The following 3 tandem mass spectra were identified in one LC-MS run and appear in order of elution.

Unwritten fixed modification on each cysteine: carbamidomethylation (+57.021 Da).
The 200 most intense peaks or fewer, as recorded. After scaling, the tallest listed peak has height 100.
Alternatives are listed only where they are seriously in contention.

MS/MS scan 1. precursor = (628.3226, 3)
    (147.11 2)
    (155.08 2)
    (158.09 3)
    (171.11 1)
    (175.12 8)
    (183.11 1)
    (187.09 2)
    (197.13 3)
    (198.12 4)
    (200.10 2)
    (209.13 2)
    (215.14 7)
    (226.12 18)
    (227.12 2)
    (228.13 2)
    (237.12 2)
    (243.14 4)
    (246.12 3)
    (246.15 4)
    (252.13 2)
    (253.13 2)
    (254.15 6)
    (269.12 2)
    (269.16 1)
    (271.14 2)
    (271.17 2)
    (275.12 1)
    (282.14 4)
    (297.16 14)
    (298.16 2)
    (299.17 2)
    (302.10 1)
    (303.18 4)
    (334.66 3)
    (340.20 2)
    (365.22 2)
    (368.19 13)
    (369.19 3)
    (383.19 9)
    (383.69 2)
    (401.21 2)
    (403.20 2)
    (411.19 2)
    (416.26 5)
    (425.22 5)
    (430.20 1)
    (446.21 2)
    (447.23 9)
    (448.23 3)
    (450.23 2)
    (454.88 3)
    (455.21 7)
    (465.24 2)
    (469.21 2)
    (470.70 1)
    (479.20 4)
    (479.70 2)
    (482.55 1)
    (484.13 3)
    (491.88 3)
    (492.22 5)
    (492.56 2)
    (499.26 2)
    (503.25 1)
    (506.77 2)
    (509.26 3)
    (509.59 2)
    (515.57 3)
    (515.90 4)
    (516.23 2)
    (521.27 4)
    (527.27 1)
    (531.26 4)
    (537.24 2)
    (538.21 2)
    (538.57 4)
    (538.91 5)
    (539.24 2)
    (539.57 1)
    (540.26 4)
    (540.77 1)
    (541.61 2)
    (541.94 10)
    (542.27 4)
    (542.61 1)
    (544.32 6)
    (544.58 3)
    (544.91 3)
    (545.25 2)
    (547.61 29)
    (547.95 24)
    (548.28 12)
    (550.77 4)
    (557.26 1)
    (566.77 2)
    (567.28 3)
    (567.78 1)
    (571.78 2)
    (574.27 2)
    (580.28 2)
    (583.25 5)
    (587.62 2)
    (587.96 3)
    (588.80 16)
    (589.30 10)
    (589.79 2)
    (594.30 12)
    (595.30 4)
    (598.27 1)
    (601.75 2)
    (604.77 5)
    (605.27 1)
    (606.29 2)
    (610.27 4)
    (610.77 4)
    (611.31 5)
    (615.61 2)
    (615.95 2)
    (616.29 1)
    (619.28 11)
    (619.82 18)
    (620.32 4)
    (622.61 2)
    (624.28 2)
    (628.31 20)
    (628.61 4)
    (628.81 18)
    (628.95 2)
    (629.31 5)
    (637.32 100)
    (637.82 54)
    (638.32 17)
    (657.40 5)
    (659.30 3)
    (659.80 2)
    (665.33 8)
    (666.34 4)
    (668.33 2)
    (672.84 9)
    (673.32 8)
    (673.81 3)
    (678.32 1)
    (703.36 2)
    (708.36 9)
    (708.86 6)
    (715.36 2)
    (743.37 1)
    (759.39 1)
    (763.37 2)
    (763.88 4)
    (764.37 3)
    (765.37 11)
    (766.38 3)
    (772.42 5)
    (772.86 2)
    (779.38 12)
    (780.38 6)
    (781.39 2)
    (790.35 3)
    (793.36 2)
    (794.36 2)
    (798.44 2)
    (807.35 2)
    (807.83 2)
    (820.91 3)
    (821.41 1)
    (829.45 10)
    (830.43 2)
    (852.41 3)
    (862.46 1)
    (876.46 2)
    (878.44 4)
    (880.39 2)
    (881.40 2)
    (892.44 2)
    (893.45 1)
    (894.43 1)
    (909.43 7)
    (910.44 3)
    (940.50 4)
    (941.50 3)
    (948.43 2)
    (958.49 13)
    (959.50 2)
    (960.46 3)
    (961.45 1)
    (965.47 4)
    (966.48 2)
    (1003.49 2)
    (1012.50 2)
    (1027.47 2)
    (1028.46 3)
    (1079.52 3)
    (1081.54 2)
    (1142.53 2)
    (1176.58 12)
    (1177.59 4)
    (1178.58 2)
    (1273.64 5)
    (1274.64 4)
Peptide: ELPQAAPPGLGSPHQNNR
Estimated probability: 99%
Runners-up: n/a
Peak labels: 158.09 (y1-17); 175.12 (y1); 215.14 (a2); 228.13 (internal-GLG); 252.13 (internal-PPG); 271.14 (internal-QAA); 297.16 (internal-PQA); 298.16 (internal-PQA+i); 334.66 (y5^2); 365.22 (internal-PPGL); 368.19 (internal-PQAA); 369.19 (internal-PQAA+i); 383.19 (y6^2); 383.69 (y6^2+i); 403.20 (y3); 446.21 (y8-18^2); 450.23 (b4-18); 455.21 (y8^2); 465.24 (internal-PQAAP); 503.25 (y9-17^2); 521.27 (b5-18); 531.26 (y4); 540.26 (y10^2); 540.77 (y10^2+i); 547.61 (y16^3); 547.95 (y16^3+i); 548.28 (y16^3+2i); 580.28 (y11-17^2); 588.80 (y11^2); 589.30 (y11^2+i); 637.32 (y12^2); 637.82 (y12^2+i); 638.32 (y12^2+2i); 668.33 (y5); 672.84 (y13^2); 708.36 (y14^2); 708.86 (y14^2+i); 763.37 (y15-18^2); 763.88 (y15-17^2); 764.37 (y15-17^2+i); 765.37 (y6); 766.38 (y6+i); 820.91 (y16^2); 821.41 (y16^2+i); 852.41 (y7); 909.43 (y8); 910.44 (y8+i); 1079.52 (y10); 1176.58 (y11); 1177.59 (y11+i); 1273.64 (y12)

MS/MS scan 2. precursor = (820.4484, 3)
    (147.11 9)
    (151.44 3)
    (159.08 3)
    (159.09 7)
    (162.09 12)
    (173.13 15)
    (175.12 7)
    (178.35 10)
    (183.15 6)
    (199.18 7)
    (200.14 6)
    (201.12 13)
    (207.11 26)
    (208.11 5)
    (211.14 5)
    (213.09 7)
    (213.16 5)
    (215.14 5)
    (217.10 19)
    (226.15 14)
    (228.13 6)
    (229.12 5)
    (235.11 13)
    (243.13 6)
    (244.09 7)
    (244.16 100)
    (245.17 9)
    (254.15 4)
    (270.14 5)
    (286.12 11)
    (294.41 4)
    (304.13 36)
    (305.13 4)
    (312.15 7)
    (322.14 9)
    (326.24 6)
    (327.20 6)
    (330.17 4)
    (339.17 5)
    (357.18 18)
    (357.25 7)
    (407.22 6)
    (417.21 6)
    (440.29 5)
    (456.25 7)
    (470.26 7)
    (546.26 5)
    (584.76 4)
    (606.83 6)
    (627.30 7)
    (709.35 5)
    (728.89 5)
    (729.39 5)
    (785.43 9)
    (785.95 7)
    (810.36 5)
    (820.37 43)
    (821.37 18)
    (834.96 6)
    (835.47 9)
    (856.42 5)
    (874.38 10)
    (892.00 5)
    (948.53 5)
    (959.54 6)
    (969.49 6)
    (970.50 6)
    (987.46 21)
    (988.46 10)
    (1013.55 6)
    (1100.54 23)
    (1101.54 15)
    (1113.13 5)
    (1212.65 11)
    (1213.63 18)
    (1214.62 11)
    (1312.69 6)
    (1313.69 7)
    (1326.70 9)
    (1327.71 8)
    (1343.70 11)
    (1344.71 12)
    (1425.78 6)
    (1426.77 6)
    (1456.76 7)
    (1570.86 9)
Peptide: FSSLENLVLIMFEHDTILIPK
Estimated probability: 99%
Runners-up: n/a
Peak labels: 147.11 (y1); 173.13 (internal-SL-28); 183.15 (internal-IP-28); 200.14 (internal-NL-28); 201.12 (internal-SL); 207.11 (a2); 208.11 (a2+i); 211.14 (internal-IP); 213.16 (internal-LV); 215.14 (internal-TI); 217.10 (b2-18); 226.15 (y2-18); 228.13 (internal-NL); 235.11 (b2); 243.13 (internal-LE); 244.09 (internal-EN); 244.16 (y2); 245.17 (y2+i); 304.13 (b3-18); 305.13 (b3-18+i); 312.15 (internal-SLE-18); 322.14 (b3); 326.24 (internal-LVL); 327.20 (internal-NLV); 330.17 (internal-SLE); 339.17 (internal-LEN-18); 357.18 (internal-LEN); 357.25 (y3); 417.21 (b4-18); 440.29 (internal-NLVL); 456.25 (internal-ENLV); 470.26 (internal-LENL); 546.26 (b5-18); 606.83 (y10^2); 728.89 (y12^2); 729.39 (y12^2+i); 785.43 (y13^2); 834.96 (y14^2); 948.53 (y16^2); 1113.13 (y19^2); 1212.65 (y10); 1326.70 (y11-17); 1327.71 (y11-17+i); 1343.70 (y11); 1344.71 (y11+i); 1456.76 (y12)

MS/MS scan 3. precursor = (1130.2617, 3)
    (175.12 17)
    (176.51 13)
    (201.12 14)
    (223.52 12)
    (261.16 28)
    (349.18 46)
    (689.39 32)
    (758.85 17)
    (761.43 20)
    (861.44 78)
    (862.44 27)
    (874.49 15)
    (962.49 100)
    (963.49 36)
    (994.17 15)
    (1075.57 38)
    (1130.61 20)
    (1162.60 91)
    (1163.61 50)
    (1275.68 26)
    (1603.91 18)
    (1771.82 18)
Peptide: IFLATSQLATTLLDEFSDFLSITGDQIVSSR
Estimated probability: 90%
Runners-up: n/a
Peak labels: 175.12 (y1); 201.12 (internal-LS); 261.16 (b2); 349.18 (y3); 689.39 (y6); 861.44 (y8); 862.44 (y8+i); 962.49 (y9); 963.49 (y9+i); 1075.57 (y10); 1162.60 (y11); 1163.61 (y11+i); 1275.68 (y12)

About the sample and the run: In terms of species, the sample is from Arabidopsis thaliana. The protease here was trypsin.